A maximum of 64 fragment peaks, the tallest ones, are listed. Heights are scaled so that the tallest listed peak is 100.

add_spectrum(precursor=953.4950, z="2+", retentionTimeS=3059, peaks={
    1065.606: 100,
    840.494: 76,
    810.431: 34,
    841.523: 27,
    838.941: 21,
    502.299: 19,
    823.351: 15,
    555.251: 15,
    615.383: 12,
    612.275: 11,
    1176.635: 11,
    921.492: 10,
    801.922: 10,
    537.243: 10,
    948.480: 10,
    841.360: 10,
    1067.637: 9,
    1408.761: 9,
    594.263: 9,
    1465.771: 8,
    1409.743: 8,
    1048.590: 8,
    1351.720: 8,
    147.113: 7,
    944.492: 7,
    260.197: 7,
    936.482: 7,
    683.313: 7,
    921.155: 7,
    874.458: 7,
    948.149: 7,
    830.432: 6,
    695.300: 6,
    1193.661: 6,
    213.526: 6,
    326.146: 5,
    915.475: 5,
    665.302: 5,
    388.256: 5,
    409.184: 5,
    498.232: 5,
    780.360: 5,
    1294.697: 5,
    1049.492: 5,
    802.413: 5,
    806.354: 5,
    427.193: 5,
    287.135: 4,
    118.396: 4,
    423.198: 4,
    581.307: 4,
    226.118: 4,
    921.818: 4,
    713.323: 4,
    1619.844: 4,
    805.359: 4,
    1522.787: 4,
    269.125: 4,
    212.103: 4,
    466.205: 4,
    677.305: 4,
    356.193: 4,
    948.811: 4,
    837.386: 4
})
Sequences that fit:
  ASAGPGGGGTQPQPQLNQLK [99%]
Mods: none; Molecular formula: C80H132N26O28; Mass error: +2.6 ppm; Share of listed intensity explained: 71%; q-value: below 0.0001; Protein: Probable ATP-dependent RNA helicase DDX6 (Ddx6, P54823); Location: 27-46; Species: Mus musculus; Order not shown by the fragments: A1-S2, P12-Q13, P14-Q15
Fragment ions: y9+ 1065.606 | y7+ 840.494 | y16++ 810.431 | y17++ 838.941 | y4+ 502.299 | b8+ 555.251 | y5+ 615.383 | b9+ 612.275 | y10-NH3+ 1176.635 | y16-NH3++ 801.922 | b8-H2O+ 537.243 | y13+ 1408.761 | b9-H2O+ 594.263 | y14+ 1465.771 | y9-NH3+ 1048.590 | y12+ 1351.720 | y1+ 147.113 | parent-H2O++ 944.492 | y2+ 260.197 | y18++ 874.458 | y17-NH3++ 830.432 | y10+ 1193.661 | int(PGGGG) 326.146 | y3+ 388.256 | b7+ 498.232 | y11+ 1294.697 | int(PGGGGT) 427.193 | b4+ 287.135 | b6-H2O+ 423.198 | int(PQLNQ) 581.307 | int(QP) 226.118 | b10+ 713.323 | y16+ 1619.844 | y15+ 1522.787 | b4-H2O+ 269.125 | b3-H2O+ 212.103 | int(QLN) 356.193

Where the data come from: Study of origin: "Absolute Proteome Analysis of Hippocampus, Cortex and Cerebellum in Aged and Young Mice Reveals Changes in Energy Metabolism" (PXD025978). The sample was sourced from Mus musculus. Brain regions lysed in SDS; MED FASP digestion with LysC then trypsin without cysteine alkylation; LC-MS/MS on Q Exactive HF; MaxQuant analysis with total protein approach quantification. Sample conditions: strain: C57BL/10J; extract: SDS lysate, MED FASP LysC and trypsin digest. Digestion: trypsin. The fragmentation method was HCD, and the measurements were made on Q Exactive HF.